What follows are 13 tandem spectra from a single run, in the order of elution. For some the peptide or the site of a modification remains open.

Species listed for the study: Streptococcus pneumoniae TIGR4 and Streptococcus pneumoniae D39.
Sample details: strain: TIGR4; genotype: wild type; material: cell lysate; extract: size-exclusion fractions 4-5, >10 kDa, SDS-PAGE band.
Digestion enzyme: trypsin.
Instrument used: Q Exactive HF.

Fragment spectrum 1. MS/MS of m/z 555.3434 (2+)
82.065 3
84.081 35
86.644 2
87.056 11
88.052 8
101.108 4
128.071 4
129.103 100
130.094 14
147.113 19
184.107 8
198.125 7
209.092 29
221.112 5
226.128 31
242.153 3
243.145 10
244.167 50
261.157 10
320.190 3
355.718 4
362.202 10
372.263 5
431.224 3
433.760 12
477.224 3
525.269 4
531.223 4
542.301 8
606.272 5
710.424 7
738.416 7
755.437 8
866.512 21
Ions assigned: imm. K-NH3 = 84.081 | imm. K = 101.108 | y1 = 147.113 | y2 = 244.167 | y3 = 372.263 | b8++ = 433.760 | b5-NH3 = 525.269 | b5 = 542.301 | a7 = 710.424 | b7 = 738.416 | b8 = 866.512
Ranked matches:
- REGAKPVKPK (confidence 90%)
Mods: none; Calculated mass: 1108.6717 Da; Matched intensity: 38%; Species: Streptococcus pneumoniae; Residues the ladder does not order: R1-K5, P6-V7

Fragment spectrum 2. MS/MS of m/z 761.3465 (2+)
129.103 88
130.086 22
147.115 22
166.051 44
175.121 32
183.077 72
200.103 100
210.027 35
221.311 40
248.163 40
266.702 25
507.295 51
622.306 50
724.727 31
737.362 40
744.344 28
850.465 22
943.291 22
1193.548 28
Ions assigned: y1-H2O = 129.103 | y1-NH3 = 130.086 | y1 = 147.115 | b2-NH3 = 183.077 | b2 = 200.103 | y2 = 248.163 | y4 = 507.295 | y6 = 737.362 | y10 = 1193.548
Ranked matches:
- AQEDNNLDDMKTK (confidence 99%)
Mods: none; Calculated mass: 1520.6777 Da; Matched intensity: 58%; Species: Streptococcus pneumoniae; Residues the ladder does not order: A1-Q2, D4-L7, M10-K11

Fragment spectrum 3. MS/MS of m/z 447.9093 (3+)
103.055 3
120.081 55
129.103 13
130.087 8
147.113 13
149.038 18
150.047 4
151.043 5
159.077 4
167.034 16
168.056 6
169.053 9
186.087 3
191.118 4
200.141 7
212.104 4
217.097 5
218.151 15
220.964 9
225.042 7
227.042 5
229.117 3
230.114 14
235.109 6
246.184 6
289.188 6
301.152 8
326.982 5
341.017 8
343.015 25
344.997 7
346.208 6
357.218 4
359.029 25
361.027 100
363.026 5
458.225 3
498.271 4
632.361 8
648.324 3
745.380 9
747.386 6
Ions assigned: y1-H2O = 129.103 | y1-NH3 = 130.087 | y1 = 147.113 | y2-H2O = 200.141 | y2 = 218.151 | y3 = 289.188 | y4 = 346.208 | b6 = 498.271 | y7 = 648.324 | y8 = 745.380
Ranked matches:
- AGAANIVPNSTGAAK (confidence 90%)
Mods: none; Calculated mass: 1340.7048 Da; Matched intensity: 18%; Species: Streptococcus pneumoniae; Residues the ladder does not order: A1-I6, N9-T11

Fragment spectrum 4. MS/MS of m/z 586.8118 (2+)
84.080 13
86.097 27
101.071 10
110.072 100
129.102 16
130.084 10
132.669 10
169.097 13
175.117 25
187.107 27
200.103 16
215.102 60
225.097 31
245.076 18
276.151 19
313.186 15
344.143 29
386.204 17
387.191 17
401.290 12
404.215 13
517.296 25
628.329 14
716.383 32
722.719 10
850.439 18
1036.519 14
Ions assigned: imm. K-NH3 = 84.080 | imm. L/I = 86.097 | imm. Q = 101.071 | y1-H2O = 129.102 | y1-NH3 = 130.084 | a2 = 187.107 | int. AQ = 200.103 | b2 = 215.102 | int. DE = 245.076 | y2 = 276.151 | int. LAQ = 313.186 | b3 = 344.143 | y3-H2O = 386.204 | y3-NH3 = 387.191 | y3 = 404.215 | y4 = 517.296 | y5-NH3 = 628.329 | y6 = 716.383
Ranked matches:
- VDELAQIQEK (confidence 99%)
Mods: none; Calculated mass: 1171.6085 Da; Matched intensity: 62%; Species: Streptococcus pneumoniae; Residues the ladder does not order: V1-D2, A5-Q6, E9-K10

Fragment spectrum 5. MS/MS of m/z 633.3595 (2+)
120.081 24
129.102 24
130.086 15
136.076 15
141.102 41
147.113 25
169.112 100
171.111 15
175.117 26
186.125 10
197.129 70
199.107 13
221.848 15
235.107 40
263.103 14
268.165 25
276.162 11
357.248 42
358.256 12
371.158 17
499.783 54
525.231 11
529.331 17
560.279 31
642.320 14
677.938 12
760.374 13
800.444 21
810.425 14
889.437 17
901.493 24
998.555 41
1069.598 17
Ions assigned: y1-H2O = 129.102 | y1-NH3 = 130.086 | y1 = 147.113 | int. PT-CO = 171.111 | b2 = 197.129 | int. PT = 199.107 | b3 = 268.165 | y3 = 357.248 | int. PTGD = 371.158 | y10++ = 499.783 | y5 = 529.331 | y8 = 800.444 | y9 = 901.493 | y10 = 998.555 | y11 = 1069.598
Ranked matches:
- VPAPTGDVTAPLK (confidence 99%)
Mods: none; Calculated mass: 1264.7027 Da; Matched intensity: 50%; Species: Streptococcus pneumoniae; Residues the ladder does not order: V1-P2, G6-V8, T9-A10, P11-L12

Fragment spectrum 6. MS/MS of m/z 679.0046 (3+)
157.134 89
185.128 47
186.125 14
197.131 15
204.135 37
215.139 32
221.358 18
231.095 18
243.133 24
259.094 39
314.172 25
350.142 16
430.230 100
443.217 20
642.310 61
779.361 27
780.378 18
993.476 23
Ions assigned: a2 = 157.134 | b2 = 185.128 | y2-H2O = 186.125 | int. TI-H2O = 197.131 | y2 = 204.135 | int. TI = 215.139 | int. LE = 243.133 | int. EE = 259.094 | b3 = 314.172 | y4 = 430.230 | b4 = 443.217 | y6 = 642.310 | y7 = 779.361
Ranked matches:
- ALEEIESGNVTIHPDPEGK (confidence 90%)
Mods: none; Calculated mass: 2033.9906 Da; Matched intensity: 85%; Species: Streptococcus pneumoniae; Residues the ladder does not order: A1-L2, I5-I12, P14-D15, P16-E17, G18-K19

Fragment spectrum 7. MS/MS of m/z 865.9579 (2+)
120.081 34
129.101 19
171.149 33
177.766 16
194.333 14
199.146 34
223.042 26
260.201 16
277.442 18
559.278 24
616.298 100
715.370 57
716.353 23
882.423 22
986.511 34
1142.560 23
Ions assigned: imm. F = 120.081 | y1-H2O = 129.101 | a2 = 171.149 | b2 = 199.146 | y6 = 559.278 | y7 = 616.298 | y8 = 715.370 | y11 = 986.511
Ranked matches:
- VVFDQGVTAVVGPNGSGK (confidence 90%)
Mods: none; Calculated mass: 1729.8999 Da; Matched intensity: 68%; Species: Streptococcus pneumoniae; Residues the ladder does not order: F3-V7, T8-V10, P13-K18

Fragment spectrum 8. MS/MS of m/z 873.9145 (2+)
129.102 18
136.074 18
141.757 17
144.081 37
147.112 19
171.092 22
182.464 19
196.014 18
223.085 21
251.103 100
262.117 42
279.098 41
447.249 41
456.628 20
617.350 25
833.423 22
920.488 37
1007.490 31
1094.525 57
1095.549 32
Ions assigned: y1-H2O = 129.102 | imm. Y = 136.074 | y1 = 147.112 | a2 = 251.103 | int. FN = 262.117 | b2 = 279.098 | y4 = 447.249 | y6 = 617.350 | y8 = 833.423 | y10 = 1007.490 | y11 = 1094.525
Ranked matches:
- DYFNLSSSSEGLSNVK (confidence 90%)
Mods: none; Calculated mass: 1745.8108 Da; Matched intensity: 65%; Species: Streptococcus pneumoniae; Residues the ladder does not order: D1-Y2, F3-L5, S9-E10, G11-L12, S13-V15

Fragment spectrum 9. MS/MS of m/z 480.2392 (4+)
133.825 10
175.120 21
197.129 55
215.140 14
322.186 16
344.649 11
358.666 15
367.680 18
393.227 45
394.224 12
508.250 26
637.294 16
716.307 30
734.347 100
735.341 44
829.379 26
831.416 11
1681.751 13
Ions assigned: y1 = 175.120 | a2 = 215.140 | y2 = 322.186 | y6-H2O++ = 358.666 | y6++ = 367.680 | y3 = 393.227 | y4 = 508.250 | y5 = 637.294 | y6 = 734.347
Ranked matches:
- EILDGKYDHLPEDAFR (confidence 90%)
Mods: none; Calculated mass: 1916.9268 Da; Matched intensity: 56%; Species: Streptococcus pneumoniae; Residues the ladder does not order: E1-L10

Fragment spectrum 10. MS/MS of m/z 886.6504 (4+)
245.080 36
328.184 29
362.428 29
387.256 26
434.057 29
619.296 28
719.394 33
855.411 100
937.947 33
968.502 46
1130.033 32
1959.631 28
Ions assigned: b3 = 328.184 | y5 = 619.296 | y7 = 855.411 | y8 = 968.502
Ranked matches:
- VLDEDDQEVELRDLDEGM(ox)DEDVIHVDDLEK (confidence 60%)

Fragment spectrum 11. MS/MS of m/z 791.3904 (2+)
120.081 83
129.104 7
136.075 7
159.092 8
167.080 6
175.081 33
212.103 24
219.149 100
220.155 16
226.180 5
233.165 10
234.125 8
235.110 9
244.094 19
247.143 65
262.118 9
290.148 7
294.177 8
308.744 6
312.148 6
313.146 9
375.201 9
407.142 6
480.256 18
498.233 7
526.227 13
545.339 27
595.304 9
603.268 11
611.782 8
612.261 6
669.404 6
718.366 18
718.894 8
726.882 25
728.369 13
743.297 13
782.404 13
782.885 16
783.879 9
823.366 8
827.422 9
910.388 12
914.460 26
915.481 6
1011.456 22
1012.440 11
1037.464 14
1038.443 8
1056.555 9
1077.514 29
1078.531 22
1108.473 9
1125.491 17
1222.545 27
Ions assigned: imm. F = 120.081 | imm. W = 159.092 | int. PN = 212.103 | a2 = 219.149 | b2 = 247.143 | y2 = 294.177 | y3 = 480.256 | y10-NH3++ = 603.268 | y10++ = 611.782 | precursor-NH3++ = 782.885 | y6 = 823.366 | y7 = 910.388 | y8 = 1011.456 | y9-NH3 = 1108.473 | y9 = 1125.491 | y10 = 1222.545
Ranked matches:
- VFLPNTSNNDWFK (confidence 99%)
Mods: none; Calculated mass: 1580.7623 Da; Matched intensity: 48%; Species: Streptococcus pneumoniae; Residues the ladder does not order: V1-F2, N8-D10, F12-K13

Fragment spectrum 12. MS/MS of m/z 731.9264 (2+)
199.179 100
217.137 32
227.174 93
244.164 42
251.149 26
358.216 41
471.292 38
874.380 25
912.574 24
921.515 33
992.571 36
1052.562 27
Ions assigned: a2 = 199.179 | b2 = 227.174 | y2 = 244.164 | int. HI = 251.149 | b3 = 358.216 | b4 = 471.292 | y8 = 921.515 | b9 = 992.571
Ranked matches:
- ILMLAAEHILNPK (confidence 99%)
Mods: none; Calculated mass: 1461.8378 Da; Matched intensity: 79%; Species: Streptococcus pneumoniae; Residues the ladder does not order: A6-I9, L10-N11, P12-K13

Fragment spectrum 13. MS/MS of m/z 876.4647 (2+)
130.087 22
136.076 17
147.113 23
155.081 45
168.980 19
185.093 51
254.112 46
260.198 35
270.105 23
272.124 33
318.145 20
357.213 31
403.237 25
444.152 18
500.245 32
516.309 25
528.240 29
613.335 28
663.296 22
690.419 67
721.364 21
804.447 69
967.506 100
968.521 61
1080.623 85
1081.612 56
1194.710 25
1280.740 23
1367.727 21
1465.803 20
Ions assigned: y1-NH3 = 130.087 | imm. Y = 136.076 | y1 = 147.113 | b2-H2O = 155.081 | int. PS = 185.093 | int. PSS-H2O = 254.112 | y2 = 260.198 | b3-H2O = 270.105 | int. PSS = 272.124 | int. GPY = 318.145 | y6 = 690.419 | y7 = 804.447 | y8 = 967.506 | y9 = 1080.623 | y11 = 1280.740
Ranked matches:
- ATDPSSLLYNGPYLLK (confidence 45%)
- ATDPSSILYNGPYLLK (confidence 45%)
Mass alone cannot separate the I and L versions.